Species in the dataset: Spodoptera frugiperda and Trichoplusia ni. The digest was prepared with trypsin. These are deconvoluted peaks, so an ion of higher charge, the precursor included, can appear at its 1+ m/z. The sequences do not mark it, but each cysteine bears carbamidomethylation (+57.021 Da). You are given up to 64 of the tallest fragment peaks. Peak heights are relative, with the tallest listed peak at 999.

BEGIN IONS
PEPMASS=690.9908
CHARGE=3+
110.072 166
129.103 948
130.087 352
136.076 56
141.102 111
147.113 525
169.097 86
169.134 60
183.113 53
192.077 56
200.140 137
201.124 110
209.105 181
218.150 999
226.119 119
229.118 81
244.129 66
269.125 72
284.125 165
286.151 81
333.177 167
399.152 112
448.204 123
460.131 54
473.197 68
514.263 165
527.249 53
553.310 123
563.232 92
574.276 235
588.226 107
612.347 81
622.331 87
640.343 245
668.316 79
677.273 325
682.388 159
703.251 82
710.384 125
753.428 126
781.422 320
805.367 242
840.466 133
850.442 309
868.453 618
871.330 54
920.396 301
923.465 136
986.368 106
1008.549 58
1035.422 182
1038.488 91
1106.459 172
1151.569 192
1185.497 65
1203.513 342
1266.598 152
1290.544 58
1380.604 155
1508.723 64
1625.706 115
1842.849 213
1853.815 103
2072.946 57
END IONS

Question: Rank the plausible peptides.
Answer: LDERPVASPADDKNDDDAK (high)

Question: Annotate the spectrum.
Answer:
129.103 y1-H2O
130.087 y1-NH3
141.102 PA-CO internal
147.113 y1
169.097 PA internal
200.140 y2-H2O
201.124 a2
218.150 y2
229.118 b2
244.129 DK internal
284.125 PAD internal
286.151 ER internal
333.177 y3
399.152 PADD internal
448.204 y4
460.131 NDDD internal
473.197 DDKN internal
514.263 b4
527.249 PADDK internal
563.232 y5
677.273 y6
682.388 a6
710.384 b6
753.428 a7
781.422 b7
805.367 y7
850.442 b8-H2O
868.453 b8
920.396 y8
1035.422 y9
1106.459 y10
1151.569 b11
1185.497 y11-H2O
1203.513 y11
1266.598 b12
1290.544 y12
1508.723 b14
1842.849 y17
1853.815 b17

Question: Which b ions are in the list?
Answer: b2, b4, b6, b7, b8, b11, b12, b14 and b17.

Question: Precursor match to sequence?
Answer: Computed m/z 690.9907, giving +0.2 ppm error.

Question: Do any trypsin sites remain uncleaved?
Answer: No cut occurred after K13, so the count is 1.

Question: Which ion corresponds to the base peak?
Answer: The peak at m/z 218.150 is y2: the last 2 residues (AK), charge 1+.